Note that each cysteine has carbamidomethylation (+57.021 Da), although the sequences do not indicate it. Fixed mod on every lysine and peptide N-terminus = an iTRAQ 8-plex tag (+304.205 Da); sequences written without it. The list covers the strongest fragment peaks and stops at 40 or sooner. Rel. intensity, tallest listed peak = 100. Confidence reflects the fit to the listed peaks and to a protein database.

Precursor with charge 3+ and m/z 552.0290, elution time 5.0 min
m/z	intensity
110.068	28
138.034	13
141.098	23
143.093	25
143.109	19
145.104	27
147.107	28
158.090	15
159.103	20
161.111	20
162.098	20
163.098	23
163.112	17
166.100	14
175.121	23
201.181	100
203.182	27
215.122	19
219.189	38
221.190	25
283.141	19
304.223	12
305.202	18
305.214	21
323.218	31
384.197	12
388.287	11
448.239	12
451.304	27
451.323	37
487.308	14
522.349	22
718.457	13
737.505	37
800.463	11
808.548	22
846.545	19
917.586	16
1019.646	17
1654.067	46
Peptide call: KAPNAIK
Estimated confidence: 0.85
Runners-up: KAPAARK [0.10]
More than one sequence is compatible with the scan.
Modifications: only the fixed ones
Elemental formula: C54[13C]21H132N19[15N]3O18
Theoretical neutral mass: 1653.0706 Da
Precursor mass error: -3.3 ppm
Matched intensity: 18%
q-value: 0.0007
Protein match: 60S ribosomal protein L31 (Ahy_A05g023340, A0A444YZH0)
Position in protein: 33-39
Measured neutral mass: 1653.065 Da
Residues whose order the peaks leave open: P3-N4, A5-I6
Fragment matches for the first candidate:
110.068	28	unknown
138.034	13	unknown
141.098	23	unknown
143.093	25	unknown
143.109	19	unknown
145.104	27	unknown
147.107	28	unknown
158.090	15	unknown
159.103	20	unknown
161.111	20	unknown
162.098	20	unknown
163.098	23	unknown
163.112	17	unknown
166.100	14	unknown
175.121	23	unknown
201.181	100	unknown
203.182	27	unknown
215.122	19	unknown
219.189	38	unknown
221.190	25	unknown
283.141	19	unknown
304.223	12	unknown
305.202	18	unknown
305.214	21	tag ion
323.218	31	unknown
384.197	12	unknown
388.287	11	unknown
448.239	12	unknown
451.304	27	unknown
451.323	37	y1
487.308	14	unknown
522.349	22	unknown
718.457	13	unknown
737.505	37	b1
800.463	11	unknown
808.548	22	b2
846.545	19	y5
917.586	16	y6
1019.646	17	b4
1654.067	46	unknown

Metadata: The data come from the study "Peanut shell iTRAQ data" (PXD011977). The analysed material came from Arachis hypogaea. Conditions of this sample: run type: fraction series; material: shell; extract: high-pH reversed-phase peptide fraction; itraq channels: mixed treatment conditions. The sample was digested using trypsin. MS/MS acquired on TripleTOF 5600.